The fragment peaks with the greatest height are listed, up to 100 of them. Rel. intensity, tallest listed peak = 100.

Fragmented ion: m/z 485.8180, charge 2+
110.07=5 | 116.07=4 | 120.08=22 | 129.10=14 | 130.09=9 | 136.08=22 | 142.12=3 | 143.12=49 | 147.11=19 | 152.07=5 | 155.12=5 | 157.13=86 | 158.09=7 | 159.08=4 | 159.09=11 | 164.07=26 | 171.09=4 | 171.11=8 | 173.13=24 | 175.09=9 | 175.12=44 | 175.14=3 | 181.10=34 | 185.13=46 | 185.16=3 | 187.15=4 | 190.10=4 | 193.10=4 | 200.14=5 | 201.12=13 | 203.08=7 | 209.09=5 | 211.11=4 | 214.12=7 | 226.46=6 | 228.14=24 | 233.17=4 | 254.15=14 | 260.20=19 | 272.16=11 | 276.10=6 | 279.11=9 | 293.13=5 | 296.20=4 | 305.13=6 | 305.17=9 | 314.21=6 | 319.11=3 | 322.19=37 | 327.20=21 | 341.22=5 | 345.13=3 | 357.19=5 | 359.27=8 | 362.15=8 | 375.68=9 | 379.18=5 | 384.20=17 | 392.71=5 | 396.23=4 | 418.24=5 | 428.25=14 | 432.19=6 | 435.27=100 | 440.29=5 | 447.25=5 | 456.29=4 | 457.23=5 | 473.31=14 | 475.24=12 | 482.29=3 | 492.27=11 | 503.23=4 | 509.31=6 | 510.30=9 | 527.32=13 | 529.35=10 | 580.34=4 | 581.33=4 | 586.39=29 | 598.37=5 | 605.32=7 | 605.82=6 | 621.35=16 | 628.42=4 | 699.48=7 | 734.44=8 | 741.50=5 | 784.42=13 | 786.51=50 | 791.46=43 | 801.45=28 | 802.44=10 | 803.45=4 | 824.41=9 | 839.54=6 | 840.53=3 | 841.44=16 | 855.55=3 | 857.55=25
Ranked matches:
#1 LASILNVLK: 0.99
Modifications: none
Formula: C45H83N11O12
Monoisotopic mass: 969.6223 Da
Precursor mass error: -0.8 ppm
Intensity explained: 32%
Backbone bonds with an ion: 8 of 8
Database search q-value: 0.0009
Neutral mass: 969.621 Da
Stretches of unproven order: none
Marked peaks:
129.10: y(1)-H2O
130.09: y(1)-NH3
147.11: y(1)
157.13: a(2)
185.13: b(2)
254.15: b(3)-H2O
260.20: y(2)
272.16: b(3)
296.20: int. SIL-H2O
314.21: int. SIL
327.20: int. LNV
341.22: int. ILN
359.27: y(3)
428.25: int. SILN
440.29: int. ILNV
456.29: y(4)-NH3
473.31: y(4)
586.39: y(5)
699.48: y(6)
786.51: y(7)
839.54: y(8)-H2O
840.53: y(8)-NH3
857.55: y(8)

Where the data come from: Peptides were produced with trypsin as the protease. For these spectra the fragmentation method was HCD.